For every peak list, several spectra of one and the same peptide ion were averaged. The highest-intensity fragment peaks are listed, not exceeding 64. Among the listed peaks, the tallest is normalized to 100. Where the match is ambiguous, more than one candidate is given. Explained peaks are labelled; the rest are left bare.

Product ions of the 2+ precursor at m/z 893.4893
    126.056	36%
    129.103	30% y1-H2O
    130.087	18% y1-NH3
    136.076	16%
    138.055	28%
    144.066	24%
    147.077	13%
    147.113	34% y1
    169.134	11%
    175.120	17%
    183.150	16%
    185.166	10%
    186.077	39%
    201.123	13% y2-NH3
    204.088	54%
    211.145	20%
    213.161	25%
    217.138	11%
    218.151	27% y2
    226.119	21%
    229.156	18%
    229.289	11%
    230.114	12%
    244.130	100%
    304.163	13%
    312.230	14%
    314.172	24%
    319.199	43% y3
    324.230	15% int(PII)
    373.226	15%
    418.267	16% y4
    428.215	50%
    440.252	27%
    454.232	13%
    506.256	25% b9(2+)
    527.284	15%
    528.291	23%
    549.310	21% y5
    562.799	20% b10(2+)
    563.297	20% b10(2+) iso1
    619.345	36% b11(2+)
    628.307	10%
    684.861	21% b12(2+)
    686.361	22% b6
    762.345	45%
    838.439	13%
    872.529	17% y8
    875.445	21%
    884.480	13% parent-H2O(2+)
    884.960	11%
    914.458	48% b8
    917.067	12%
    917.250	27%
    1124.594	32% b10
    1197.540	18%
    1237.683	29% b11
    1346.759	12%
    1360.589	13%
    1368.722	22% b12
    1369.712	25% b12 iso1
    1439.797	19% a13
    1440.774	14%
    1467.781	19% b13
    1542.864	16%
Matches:
1. LRSQSNPMPIIMVTAK | near certain
PTMs: none
Formula: C77H136N22O22S2

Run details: organism=Escherichia coli. The method of fragmentation was HCD.